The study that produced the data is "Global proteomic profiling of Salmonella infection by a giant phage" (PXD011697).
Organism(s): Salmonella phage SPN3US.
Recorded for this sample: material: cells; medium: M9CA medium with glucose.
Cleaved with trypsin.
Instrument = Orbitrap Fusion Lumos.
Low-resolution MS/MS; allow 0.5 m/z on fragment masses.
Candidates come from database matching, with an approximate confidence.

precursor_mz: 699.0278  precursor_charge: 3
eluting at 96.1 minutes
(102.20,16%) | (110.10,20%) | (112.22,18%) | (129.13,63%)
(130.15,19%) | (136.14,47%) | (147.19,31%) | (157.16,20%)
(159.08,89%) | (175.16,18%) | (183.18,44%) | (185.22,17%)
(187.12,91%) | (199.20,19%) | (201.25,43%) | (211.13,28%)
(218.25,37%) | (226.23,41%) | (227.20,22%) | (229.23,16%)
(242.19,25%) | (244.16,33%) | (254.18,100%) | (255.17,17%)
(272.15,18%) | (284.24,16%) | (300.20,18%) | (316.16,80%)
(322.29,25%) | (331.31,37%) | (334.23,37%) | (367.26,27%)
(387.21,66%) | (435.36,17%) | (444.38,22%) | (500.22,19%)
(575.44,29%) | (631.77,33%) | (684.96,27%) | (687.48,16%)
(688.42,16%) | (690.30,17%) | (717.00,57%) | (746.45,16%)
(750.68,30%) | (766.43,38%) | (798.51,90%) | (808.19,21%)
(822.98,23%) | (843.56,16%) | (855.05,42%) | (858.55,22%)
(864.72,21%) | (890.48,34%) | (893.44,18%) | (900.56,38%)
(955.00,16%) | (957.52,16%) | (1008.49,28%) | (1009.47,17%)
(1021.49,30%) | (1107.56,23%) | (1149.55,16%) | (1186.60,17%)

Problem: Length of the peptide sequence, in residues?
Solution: Its length is 19 residues.

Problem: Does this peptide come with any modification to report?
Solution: Yes, namely oxidation on M13.

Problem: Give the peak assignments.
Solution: 147.19 -> y1; 218.25 -> y2; 331.31 -> y3; 444.38 -> y4; 1021.49 -> y9; 1149.55 -> y10; 575.44 -> y10++; 631.77 -> y11++; 717.00 -> y13++; 798.51 -> y14++; 855.05 -> y15++; 890.48 -> y16++; 955.00 -> y17++; 187.12 -> b2; 316.16 -> b3; 387.21 -> b4; 500.22 -> b5; 129.13 -> y1-H2O; 159.08 -> a2; 136.14 -> imm. Y

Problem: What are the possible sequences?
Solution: DAEALYGLLKDEM(ox)GEILAK, very high